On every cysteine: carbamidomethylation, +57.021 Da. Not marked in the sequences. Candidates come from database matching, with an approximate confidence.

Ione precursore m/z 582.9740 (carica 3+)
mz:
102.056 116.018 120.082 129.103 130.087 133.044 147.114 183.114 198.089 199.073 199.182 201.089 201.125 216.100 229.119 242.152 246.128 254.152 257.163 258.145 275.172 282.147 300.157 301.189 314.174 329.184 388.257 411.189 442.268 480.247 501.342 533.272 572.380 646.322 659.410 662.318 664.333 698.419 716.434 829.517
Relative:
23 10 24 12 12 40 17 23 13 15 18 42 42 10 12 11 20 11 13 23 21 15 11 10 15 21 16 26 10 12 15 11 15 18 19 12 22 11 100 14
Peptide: Q(+0.98)VAELSECIGSALIQK, probability 0.99
Mods: deamidation on Q1
Calculated monoisotopic mass: 1745.8870 Da
Share of listed intensity explained: 72%
Cleavages seen: 10 of 15
Source protein: Long-chain-fatty-acid--CoA ligase 1 (ACSL1, P33121)
Position in protein: 125-140
Species: Homo sapiens
Peak assignments: a1 (102.056) | y1-18 (129.103) | y1-17 (130.087) | C(cam) immonium (133.044) | y1 (147.114) | internal GSA-18 (198.089) | internal AE (201.089) | a2 (201.125) | internal GSA (216.100) | b2 (229.119) | internal IQ (242.152) | y2-18 (257.163) | y2-17 (258.145) | y2 (275.172) | b3-18 (282.147) | b3 (300.157) | internal AEL (314.174) | internal IGSA (329.184) | y3 (388.257) | b4-18 (411.189) | y4 (501.342) | y5 (572.380) | y6 (659.410) | y7-18 (698.419) | y7 (716.434) | y8 (829.517)

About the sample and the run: The origin of the sample is Homo sapiens. Sample details: method: Q Exactive, LC-MS/MS. Digestion: trypsin. The fragments were produced by HCD.